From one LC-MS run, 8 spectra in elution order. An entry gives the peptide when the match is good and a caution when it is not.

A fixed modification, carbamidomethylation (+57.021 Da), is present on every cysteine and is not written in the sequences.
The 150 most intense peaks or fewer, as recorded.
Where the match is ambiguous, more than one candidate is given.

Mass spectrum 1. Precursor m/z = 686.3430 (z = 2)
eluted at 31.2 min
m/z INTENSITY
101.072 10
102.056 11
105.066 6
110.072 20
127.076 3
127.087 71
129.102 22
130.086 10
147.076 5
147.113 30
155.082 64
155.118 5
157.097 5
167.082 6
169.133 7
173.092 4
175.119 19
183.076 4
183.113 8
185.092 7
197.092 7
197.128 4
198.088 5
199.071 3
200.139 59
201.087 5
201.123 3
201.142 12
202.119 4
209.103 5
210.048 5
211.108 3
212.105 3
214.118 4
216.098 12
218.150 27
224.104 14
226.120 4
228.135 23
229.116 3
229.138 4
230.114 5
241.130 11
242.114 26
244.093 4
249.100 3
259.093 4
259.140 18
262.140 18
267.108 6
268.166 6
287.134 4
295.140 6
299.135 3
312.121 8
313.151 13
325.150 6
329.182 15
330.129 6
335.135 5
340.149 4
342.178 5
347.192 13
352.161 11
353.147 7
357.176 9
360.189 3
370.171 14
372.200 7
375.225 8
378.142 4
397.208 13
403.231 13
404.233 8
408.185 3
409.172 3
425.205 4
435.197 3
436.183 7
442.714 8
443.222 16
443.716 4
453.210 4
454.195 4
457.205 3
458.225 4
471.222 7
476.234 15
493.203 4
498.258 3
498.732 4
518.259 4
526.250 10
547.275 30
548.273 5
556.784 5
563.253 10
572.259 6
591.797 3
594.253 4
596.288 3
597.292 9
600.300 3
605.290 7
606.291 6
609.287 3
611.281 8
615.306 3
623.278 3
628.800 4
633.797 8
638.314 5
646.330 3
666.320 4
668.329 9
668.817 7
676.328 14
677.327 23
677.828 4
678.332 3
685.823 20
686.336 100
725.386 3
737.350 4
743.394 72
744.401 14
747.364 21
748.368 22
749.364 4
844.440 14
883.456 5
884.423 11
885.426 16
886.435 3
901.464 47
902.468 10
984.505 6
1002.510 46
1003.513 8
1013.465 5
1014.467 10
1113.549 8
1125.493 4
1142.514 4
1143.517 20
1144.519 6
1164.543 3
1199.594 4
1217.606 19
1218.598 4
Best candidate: GPSQTGTPVAEEAK [confident]
Mods: none; Precursor error: +2.7 ppm; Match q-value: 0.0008
Explained peaks: 147.113 [y1 +K], 218.150 [y2 +A], 347.192 [y3 +E], 476.234 [y4 +E], 547.275 [y5 +A], 743.394 [y7 +PV], 372.200 [y7 2+], 844.440 [y8 +T], 901.464 [y9 +G], 1002.510 [y10 +T], 1217.606 [y12 +SQ], 155.082 [b2 +GP], 242.114 [b3 +S], 370.171 [b4 +Q], 471.222 [b5 +T], 129.102 [y1-H2O], 130.086 [y1-NH3], 200.139 [y2-H2O], 201.123 [y2-NH3], 329.182 [y3-H2O], 458.225 [y4-H2O], 725.386 [y7-H2O], 883.456 [y9-H2O], 984.505 [y10-H2O], 1113.549 [y11-NH3], 556.784 [y11-H2O 2+], 1199.594 [y12-H2O], 600.300 [y12-H2O 2+], 224.104 [b3-H2O], 352.161 [b4-H2O], 353.147 [b4-NH3], 453.210 [b5-H2O], 454.195 [b5-NH3], 611.281 [b7-H2O], 127.087 [a2], 214.118 [a3], 342.178 [a4], 443.222 [a5], 157.097 [int PS-CO], 167.082 [int PS-H2O], 169.133 [int PV-CO], 173.092 [int AE-CO], 183.076 [int AE-H2O], 185.092 [int PS], 197.128 [int PV], 198.088 [int SQ-H2O], 201.087 [int AE], 202.119 [int QT-CO], 212.105 [int QT-H2O], 216.098 [int SQ], 230.114 [int QT], 259.093 [int EE], 268.166 [int PVA], 287.134 [int QTG], 295.140 [int PSQ-H2O], 312.121 [int AEE-H2O], 313.151 [int PSQ], 330.129 [int AEE], 357.176 [int TGTP], 397.208 [int PVAE], 526.250 [int PVAEE], 597.292 [int PVAEEA], 101.072 [Imm-Q], 102.056 [Imm-E], 201.142 [y2-H2O isotope], 548.273 [y5 isotope], 744.401 [y7 isotope], 902.468 [y9 isotope], 1003.513 [y10 isotope]

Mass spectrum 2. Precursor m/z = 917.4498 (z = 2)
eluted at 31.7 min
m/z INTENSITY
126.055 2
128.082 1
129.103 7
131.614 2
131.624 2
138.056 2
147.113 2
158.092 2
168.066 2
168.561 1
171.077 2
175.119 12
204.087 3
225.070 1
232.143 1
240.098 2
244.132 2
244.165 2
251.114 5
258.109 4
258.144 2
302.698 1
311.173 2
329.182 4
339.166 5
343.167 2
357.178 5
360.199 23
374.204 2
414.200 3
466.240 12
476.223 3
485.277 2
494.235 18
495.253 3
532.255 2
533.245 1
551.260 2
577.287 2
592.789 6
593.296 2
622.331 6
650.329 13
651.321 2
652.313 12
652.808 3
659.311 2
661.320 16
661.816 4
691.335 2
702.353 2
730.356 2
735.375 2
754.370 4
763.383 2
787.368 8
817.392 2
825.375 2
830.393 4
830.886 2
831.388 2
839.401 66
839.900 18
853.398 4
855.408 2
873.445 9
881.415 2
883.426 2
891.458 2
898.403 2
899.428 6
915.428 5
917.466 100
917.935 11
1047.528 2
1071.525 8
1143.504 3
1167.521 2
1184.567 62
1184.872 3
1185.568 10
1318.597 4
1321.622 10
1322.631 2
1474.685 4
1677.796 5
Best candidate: GVP[Oxidation]GSVHP[Oxidation]GVQGPTGDQGR [leaning]
Explained peaks: 175.119 [y1 +R], 232.143 [y2 +G], 360.199 [y3 +Q], 532.255 [y5 +GD], 730.356 [y7 +PT], 787.368 [y8 +G], 915.428 [y9 +Q], 1071.525 [y11 +GV], 1184.567 [y12 +P[Oxidation]], 592.789 [y12 2+], 1321.622 [y13 +H], 661.320 [y13 2+], 754.370 [y15 2+ +SV], 1677.796 [y17 +P[Oxidation]G], 839.401 [y17 2+], 414.200 [b5], 650.329 [b7 +VH], 763.383 [b8 +P[Oxidation]], 1047.528 [b11 +GVQ], 1474.685 [b16], 830.393 [b18 2+ +QG], 158.092 [y1-NH3], 343.167 [y3-NH3], 898.403 [y9-NH3], 1167.521 [y12-NH3], 652.313 [y13-H2O 2+], 702.353 [y14-NH3 2+], 495.253 [b6-H2O], 129.103 [a2], 622.331 [a7], 171.077 [int P[Oxidation]G], 240.098 [int P[Oxidation]GS-H2O], 244.132 [int GSV], 251.114 [int HP[Oxidation]], 258.109 [int P[Oxidation]GS], 357.178 [int VP[Oxidation]GS], 494.235 [int P[Oxidation]GSVH], 661.816 [y13 2+ isotope], 839.900 [y17 2+ isotope], 1185.568 [y12 isotope], 1322.631 [y13 isotope]

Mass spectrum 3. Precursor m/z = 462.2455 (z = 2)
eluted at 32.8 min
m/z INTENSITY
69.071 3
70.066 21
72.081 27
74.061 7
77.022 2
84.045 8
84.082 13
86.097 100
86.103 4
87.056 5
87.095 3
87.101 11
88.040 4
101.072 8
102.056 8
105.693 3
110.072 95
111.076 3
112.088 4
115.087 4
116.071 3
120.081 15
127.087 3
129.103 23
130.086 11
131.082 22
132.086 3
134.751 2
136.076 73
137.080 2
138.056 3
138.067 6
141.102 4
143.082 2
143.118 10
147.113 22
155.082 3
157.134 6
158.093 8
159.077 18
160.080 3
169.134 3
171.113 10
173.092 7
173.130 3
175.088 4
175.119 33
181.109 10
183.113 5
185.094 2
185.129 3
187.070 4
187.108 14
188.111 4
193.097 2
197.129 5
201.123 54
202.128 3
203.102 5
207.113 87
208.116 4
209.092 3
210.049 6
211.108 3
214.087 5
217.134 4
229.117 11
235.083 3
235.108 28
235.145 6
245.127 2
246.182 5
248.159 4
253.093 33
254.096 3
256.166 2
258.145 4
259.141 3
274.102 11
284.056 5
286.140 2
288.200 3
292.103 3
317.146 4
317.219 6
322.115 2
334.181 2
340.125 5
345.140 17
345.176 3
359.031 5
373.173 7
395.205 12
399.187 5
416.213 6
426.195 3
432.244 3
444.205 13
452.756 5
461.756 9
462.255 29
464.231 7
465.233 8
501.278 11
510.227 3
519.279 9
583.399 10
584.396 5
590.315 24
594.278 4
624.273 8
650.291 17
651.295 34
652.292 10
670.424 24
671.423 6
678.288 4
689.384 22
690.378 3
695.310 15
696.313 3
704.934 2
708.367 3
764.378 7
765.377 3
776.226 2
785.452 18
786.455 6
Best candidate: AYVASDAVK [confident]
Mods: none; Precursor error: +0.5 ppm; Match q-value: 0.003
Explained peaks: 147.113 [y1 +K], 246.182 [y2 +V], 317.219 [y3 +A], 432.244 [y4 +D], 519.279 [y5 +S], 590.315 [y6 +A], 689.384 [y7 +V], 235.108 [b2 +AY], 129.103 [y1-H2O], 130.086 [y1-NH3], 207.113 [a2], 258.145 [int VAS], 274.102 [int ASD], 286.140 [int DAV], 345.140 [int ASDA], 373.173 [int VASD], 72.081 [Imm-V], 84.082 [Imm-K-NH3], 88.040 [Imm-D], 136.076 [Imm-Y], 137.080 [Imm-Y isotope], 208.116 [a2 isotope]

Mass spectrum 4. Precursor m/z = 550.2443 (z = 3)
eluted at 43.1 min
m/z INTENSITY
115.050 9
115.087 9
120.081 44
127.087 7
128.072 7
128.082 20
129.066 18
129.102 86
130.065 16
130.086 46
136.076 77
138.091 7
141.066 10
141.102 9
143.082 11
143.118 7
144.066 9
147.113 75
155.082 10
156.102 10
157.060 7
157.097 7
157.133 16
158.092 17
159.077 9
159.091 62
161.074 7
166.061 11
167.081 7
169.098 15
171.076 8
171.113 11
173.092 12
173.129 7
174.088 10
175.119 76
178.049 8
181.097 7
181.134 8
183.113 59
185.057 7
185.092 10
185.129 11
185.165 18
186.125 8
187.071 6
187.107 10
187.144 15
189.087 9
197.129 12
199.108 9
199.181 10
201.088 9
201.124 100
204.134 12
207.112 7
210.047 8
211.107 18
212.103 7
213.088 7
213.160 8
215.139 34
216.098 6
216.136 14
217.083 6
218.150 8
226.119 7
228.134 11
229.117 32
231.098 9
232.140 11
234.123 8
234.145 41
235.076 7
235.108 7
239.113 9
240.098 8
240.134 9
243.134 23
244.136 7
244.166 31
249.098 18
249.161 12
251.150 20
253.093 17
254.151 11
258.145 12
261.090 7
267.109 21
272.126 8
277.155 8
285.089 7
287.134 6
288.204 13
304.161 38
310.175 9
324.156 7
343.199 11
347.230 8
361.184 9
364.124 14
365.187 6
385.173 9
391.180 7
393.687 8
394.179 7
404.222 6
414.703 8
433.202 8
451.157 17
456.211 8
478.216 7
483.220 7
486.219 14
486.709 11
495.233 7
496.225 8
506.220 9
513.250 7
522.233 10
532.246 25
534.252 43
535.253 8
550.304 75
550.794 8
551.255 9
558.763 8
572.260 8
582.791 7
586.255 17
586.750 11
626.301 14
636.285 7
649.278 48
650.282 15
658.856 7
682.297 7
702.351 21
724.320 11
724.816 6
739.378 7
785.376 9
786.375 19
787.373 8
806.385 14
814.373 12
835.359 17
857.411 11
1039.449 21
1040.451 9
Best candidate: NSHRN[Deamidated]GFWDTEER [tentative]; or NSHR[Deamidated]NGFWDTEER [doubtful]
The peaks do not settle the modification site.
Explained peaks, taking the likeliest candidate: 175.119 [y1 +R], 304.161 [y2 +E], 433.202 [y3 +E], 534.252 [y4 +T], 649.278 [y5 +D], 835.359 [y6 +W], 1039.449 [y8 +GF], 724.320 [y11 2+ +HRN[Deamidated]], 483.220 [y11 3+], 158.092 [y1-NH3], 287.134 [y2-NH3], 185.057 [b2-NH3], 478.216 [b4-NH3], 174.088 [a2], 391.180 [int GFW], 496.225 [int SHRN[Deamidated]], 120.081 [Imm-F], 159.091 [Imm-W], 535.253 [y4 isotope], 650.282 [y5 isotope], 724.816 [y11 2+ isotope], 1040.451 [y8 isotope]

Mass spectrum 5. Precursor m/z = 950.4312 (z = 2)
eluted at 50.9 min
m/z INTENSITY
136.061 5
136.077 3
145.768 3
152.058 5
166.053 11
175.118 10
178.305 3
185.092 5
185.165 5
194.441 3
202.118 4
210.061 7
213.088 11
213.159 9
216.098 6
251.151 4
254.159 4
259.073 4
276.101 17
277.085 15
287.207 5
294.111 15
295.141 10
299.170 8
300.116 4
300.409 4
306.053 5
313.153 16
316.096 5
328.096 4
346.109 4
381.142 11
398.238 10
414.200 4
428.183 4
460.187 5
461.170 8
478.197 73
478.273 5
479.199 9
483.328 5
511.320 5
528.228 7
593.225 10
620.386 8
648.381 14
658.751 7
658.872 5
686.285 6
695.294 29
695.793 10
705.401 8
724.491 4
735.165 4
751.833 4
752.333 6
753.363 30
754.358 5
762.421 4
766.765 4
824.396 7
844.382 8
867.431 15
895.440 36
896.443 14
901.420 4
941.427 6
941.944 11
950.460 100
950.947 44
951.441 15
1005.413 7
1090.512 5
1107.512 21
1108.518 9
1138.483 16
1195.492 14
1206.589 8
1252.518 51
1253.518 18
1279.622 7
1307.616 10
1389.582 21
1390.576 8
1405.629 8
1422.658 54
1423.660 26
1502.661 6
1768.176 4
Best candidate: RPAAAGNDAAPDVTDPSQM[Oxidation] [confident]
Mods: oxidation on M19; Precursor error: +2.6 ppm; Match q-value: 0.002
Explained peaks: 166.053 [y1 +M[Oxidation]], 294.111 [y2 +Q], 381.142 [y3 +S], 478.197 [y4 +P], 593.225 [y5 +D], 1005.413 [y9], 254.159 [b2 +RP], 753.363 [b8], 824.396 [b9 +A], 895.440 [b10 +A], 1107.512 [b12 +PD], 1206.589 [b13 +V], 1307.616 [b14 +T], 1422.658 [b15 +D], 276.101 [y2-H2O], 277.085 [y2-NH3], 414.200 [y4-CH4SO], 460.187 [y4-H2O], 461.170 [y4-NH3], 1090.512 [b12-NH3], 1405.629 [b15-NH3], 1502.661 [b16-NH3], 751.833 [b16-NH3 2+], 941.427 [p-H2O 2+], 185.092 [int PS], 213.088 [int PD], 216.098 [int SQ], 300.116 [int DPS], 528.228 [int PDVTD], 479.199 [y4 isotope], 752.333 [b16-NH3 2+ isotope], 896.443 [b10 isotope], 1108.518 [b12 isotope], 1423.660 [b15 isotope]

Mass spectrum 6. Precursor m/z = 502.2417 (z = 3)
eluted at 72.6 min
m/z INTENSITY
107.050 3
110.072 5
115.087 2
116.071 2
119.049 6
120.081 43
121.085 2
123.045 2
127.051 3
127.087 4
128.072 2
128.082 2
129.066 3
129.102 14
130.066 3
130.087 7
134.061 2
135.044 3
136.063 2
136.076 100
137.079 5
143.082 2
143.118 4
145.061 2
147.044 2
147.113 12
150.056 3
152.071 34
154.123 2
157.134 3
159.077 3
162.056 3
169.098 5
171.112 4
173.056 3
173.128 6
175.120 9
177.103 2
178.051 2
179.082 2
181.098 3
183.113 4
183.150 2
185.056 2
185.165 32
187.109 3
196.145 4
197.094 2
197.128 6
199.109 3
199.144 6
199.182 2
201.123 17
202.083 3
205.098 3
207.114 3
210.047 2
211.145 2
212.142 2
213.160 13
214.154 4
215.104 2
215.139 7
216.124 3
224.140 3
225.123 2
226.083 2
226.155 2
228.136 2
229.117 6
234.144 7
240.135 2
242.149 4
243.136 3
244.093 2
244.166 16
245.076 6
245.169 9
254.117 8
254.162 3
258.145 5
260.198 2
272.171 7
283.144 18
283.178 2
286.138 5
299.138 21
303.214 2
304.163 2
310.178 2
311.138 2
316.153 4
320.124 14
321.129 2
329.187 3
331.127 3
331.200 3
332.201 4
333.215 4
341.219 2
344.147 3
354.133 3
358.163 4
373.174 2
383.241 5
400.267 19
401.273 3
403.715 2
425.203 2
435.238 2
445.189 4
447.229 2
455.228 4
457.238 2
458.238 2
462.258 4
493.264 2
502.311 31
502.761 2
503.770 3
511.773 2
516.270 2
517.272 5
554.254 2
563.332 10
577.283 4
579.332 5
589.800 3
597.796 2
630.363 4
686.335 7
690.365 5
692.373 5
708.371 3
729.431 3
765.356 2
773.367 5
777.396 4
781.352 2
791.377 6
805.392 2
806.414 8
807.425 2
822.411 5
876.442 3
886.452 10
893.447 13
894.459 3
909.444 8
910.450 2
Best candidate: no reliable match

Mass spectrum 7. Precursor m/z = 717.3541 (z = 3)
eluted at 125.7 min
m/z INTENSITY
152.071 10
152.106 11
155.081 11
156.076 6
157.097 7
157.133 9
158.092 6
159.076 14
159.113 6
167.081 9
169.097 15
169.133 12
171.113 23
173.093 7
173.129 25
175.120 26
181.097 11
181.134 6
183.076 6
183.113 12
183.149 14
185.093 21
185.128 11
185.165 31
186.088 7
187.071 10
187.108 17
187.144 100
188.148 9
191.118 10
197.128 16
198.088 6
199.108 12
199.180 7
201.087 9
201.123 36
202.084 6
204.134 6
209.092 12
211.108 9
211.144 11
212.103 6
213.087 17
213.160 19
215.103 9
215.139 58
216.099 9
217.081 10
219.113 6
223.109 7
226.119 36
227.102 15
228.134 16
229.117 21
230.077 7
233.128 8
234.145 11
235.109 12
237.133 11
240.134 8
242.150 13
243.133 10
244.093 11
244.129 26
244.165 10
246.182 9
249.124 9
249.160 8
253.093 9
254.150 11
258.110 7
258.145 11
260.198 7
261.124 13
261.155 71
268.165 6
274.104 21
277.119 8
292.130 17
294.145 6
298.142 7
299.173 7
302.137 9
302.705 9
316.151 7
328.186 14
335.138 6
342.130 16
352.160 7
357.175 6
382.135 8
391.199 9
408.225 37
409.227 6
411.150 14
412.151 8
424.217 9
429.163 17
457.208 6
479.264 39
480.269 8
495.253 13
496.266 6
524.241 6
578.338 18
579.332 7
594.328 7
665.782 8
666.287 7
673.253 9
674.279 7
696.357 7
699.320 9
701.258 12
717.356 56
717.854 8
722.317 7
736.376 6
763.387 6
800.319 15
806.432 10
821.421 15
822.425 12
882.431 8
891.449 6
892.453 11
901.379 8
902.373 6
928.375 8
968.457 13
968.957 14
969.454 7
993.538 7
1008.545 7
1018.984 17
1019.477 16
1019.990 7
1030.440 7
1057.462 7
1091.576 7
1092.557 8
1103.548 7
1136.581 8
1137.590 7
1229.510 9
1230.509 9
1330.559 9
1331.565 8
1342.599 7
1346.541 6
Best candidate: ITGDFEDH[Oxidation]VQSVDIVAFNK [tentative]
Explained peaks: 261.155 [y2 +NK], 408.225 [y3 +F], 479.264 [y4 +A], 240.134 [y4 2+], 578.338 [y5 +V], 806.432 [y7 +DI], 882.431 [y15 2+], 968.457 [y17 2+ +GD], 1018.984 [y18 2+ +T], 215.139 [b2 +IT], 1030.440 [b9], 244.129 [y2-NH3], 391.199 [y3-NH3], 197.128 [b2-H2O], 254.150 [b3-H2O], 187.144 [a2], 244.165 [a3], 717.356 [p 3+], 274.104 [int TGD], 302.137 [int SVD], 328.186 [int VDI], 188.148 [a2 isotope], 409.227 [y3 isotope], 480.269 [y4 isotope], 968.957 [y17 2+ isotope], 969.454 [y17 2+ 2nd isotope], 1019.477 [y18 2+ isotope]

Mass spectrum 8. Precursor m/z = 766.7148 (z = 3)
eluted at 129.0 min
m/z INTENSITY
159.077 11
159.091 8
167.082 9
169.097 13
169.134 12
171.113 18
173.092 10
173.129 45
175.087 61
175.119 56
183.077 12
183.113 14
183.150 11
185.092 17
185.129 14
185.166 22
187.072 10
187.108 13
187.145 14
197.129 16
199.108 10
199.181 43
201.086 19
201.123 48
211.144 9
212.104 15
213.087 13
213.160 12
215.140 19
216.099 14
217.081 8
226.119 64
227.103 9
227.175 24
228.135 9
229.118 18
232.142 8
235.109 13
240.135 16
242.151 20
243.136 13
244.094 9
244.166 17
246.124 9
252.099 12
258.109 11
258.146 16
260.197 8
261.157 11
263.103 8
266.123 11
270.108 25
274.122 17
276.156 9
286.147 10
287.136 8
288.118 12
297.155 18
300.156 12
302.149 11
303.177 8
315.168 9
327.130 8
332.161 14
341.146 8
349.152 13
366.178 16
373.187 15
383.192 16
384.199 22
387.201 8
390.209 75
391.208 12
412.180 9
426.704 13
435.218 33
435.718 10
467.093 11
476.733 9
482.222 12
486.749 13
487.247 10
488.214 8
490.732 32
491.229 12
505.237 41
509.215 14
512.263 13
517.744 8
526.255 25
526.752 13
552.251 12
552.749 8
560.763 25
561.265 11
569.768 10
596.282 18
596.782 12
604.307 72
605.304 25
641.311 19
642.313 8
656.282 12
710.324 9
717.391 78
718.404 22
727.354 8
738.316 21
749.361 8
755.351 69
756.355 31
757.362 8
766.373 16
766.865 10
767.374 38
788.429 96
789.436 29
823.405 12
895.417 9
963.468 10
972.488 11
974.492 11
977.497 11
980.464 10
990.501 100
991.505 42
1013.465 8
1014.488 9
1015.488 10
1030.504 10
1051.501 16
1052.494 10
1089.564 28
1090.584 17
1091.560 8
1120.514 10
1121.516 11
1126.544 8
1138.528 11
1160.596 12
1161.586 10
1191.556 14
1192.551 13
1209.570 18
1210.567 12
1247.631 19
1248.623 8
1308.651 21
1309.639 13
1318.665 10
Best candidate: VFHQENPQASAVW[Oxidation]AIVDSQR [fairly confident]
Mods: oxidation on W13; Precursor error: +1.6 ppm; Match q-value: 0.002
Explained peaks: 175.119 [y1 +R], 303.177 [y2 +Q], 390.209 [y3 +S], 505.237 [y4 +D], 604.307 [y5 +V], 717.391 [y6 +I], 788.429 [y7 +A], 990.501 [y8 +W[Oxidation]], 1089.564 [y9 +V], 1160.596 [y10 +A], 1247.631 [y11 +S], 1318.665 [y12 +A], 384.199 [b3 +VFH], 512.263 [b4 +Q], 641.311 [b5 +E], 755.351 [b6 +N], 426.704 [b7 2+ +P], 980.464 [b8 +Q], 490.732 [b8 2+], 1051.501 [b9 +A], 526.255 [b9 2+], 1138.528 [b10 +S], 569.768 [b10 2+], 1209.570 [b11 +A], 1308.651 [b12 +V], 286.147 [y2-NH3], 373.187 [y3-NH3], 488.214 [y4-NH3], 972.488 [y8-H2O], 486.749 [y8-H2O 2+], 738.316 [b6-NH3], 482.222 [b8-NH3 2+], 517.744 [b9-NH3 2+], 1120.514 [b10-H2O], 1121.516 [b10-NH3], 560.763 [b10-H2O 2+], 1191.556 [b11-H2O], 596.282 [b11-H2O 2+], 727.354 [a6], 159.077 [int AS], 171.113 [int AV], 185.129 [int AI], 185.166 [int IV-CO], 212.104 [int NP], 213.160 [int IV], 216.099 [int SQ], 226.119 [int PQ], 240.135 [int SAV-H2O], 244.094 [int EN], 246.124 [int W[Oxidation]A-CO], 258.109 [int QE], 258.146 [int SAV], 266.123 [int HQ], 274.122 [int W[Oxidation]A], 287.136 [int QAS], 297.155 [int PQA], 302.149 [int VW[Oxidation]], 341.146 [int ENP], 387.201 [int W[Oxidation]AI], 509.215 [int HQEN], 159.091 [Imm-W], 487.247 [y8-H2O 2+ isotope], 491.229 [b8 2+ isotope], 526.752 [b9 2+ isotope], 561.265 [b10-H2O 2+ isotope], 596.782 [b11-H2O 2+ isotope], 642.313 [b5 isotope], 756.355 [b6 isotope], 757.362 [b6 2nd isotope], 789.436 [y7 isotope], 991.505 [y8 isotope], 1192.551 [b11-H2O isotope], 1210.567 [b11 isotope]

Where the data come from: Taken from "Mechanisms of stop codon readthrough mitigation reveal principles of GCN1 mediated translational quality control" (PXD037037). The study's record names Caenorhabditis elegans and Homo sapiens. Cleaved with trypsin. The measurements used Q Exactive HF as the mass spectrometer and HCD for fragmentation.